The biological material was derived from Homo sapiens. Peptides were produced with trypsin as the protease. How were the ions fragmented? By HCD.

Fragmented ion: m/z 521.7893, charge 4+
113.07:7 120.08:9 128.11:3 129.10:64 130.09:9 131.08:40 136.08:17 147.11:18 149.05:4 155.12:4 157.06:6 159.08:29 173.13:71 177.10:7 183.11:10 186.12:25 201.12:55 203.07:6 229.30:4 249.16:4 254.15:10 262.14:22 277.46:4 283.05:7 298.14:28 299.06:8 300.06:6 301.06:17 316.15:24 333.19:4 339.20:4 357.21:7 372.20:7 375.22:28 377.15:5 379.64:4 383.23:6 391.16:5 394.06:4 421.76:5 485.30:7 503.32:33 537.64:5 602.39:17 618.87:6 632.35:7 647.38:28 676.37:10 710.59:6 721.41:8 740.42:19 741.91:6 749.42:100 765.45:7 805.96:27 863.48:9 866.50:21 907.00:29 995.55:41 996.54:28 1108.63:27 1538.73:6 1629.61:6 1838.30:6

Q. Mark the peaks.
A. y1+ +K 147.11, y2+ +D 262.14, y3+ +L 375.22, y4+ +K 503.32, y5+ +V 602.39, y6+ +Y 765.45, y6++ 383.23, y7+ +T 866.50, y8+ +E 995.55, y9+ +L 1108.63, y10++ +K 618.87, y11++ +G 647.38, y13++ +GF 749.42, y14++ +I 805.96, y14+++ 537.64, y15++ +D 863.48, y16++ +S 907.00, b2+ +AS 159.08, y1-H2O+ 129.10, y1-NH3+ 130.09, y3-H2O+ 357.21, y13-H2O++ 740.42, b3-H2O+ 254.15, a2+ 131.08, SL-CO internal 173.13, SL-H2O internal 183.11, GK internal 186.12, SL internal 201.12, SD internal 203.07, LSD-H2O internal 298.14, LSD internal 316.15, FGK internal 333.19, F immonium 120.08, Y immonium 136.08

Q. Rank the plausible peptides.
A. ASLSDIGFGKLETYVKLDK
Match confidence: 99%

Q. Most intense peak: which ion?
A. The peak at m/z 749.42 is y13++: the last 13 residues (GFGKLETYVKLDK), charge 2+.

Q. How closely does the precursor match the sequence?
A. Theoretical m/z = 521.7873, thus error = +3.8 ppm.

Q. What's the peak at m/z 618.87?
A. The ion at m/z 618.87 is y10++, corresponding to the last 10 residues (KLETYVKLDK), charge 2+.

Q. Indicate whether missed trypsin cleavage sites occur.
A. 2, namely after K10 and K16.